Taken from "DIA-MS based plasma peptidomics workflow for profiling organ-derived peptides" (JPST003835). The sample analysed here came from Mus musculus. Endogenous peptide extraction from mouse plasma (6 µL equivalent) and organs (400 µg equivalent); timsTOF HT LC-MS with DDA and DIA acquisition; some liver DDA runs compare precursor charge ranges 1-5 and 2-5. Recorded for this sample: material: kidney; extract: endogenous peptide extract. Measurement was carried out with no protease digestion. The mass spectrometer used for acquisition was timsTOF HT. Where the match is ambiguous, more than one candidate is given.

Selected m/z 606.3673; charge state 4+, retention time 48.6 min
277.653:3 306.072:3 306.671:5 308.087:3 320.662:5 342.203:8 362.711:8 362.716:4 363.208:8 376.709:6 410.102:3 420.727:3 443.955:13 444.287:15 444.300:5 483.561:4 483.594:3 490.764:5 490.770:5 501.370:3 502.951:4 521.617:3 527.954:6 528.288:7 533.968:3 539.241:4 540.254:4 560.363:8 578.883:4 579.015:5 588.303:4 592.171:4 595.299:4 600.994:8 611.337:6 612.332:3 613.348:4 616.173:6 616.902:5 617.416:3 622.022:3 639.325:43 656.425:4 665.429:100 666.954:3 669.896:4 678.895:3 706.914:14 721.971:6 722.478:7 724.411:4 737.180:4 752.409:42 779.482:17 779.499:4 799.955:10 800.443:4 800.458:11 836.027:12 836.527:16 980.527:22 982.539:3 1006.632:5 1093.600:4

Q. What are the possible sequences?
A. GYRYVILDIPLLFETKKLLK
Posterior probability: 99%

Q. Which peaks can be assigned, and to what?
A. 1006.63 -> y8 | 560.36 -> y9^2 | 616.90 -> y10^2 | 665.43 -> y11^2 | 443.96 -> y11^3 | 721.97 -> y12^2 | 779.48 -> y13^2 | 836.03 -> y14^2 | 540.25 -> b4 | 639.33 -> b5 | 752.41 -> b6 | 376.71 -> b6^2 | 980.53 -> b8 | 490.76 -> b8^2 | 1093.60 -> b9 | 656.43 -> y11-H2O^2 | 724.41 -> a6 | 342.20 -> internal ILD | 444.29 -> y11^3 isotope | 722.48 -> y12^2 isotope | 836.53 -> y14^2 isotope

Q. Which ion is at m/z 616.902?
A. Peak m/z 616.902 -> y10^2: the last 10 residues (LLFETKKLLK), charge 2+.

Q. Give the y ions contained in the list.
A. y8, y9, y10, y11, y12, y13 and y14.

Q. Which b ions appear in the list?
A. b4, b5, b6, b8 and b9.

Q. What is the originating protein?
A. Dephospho-CoA kinase domain-containing protein (Dcakd, Q8BHC4), residues 106 to 125.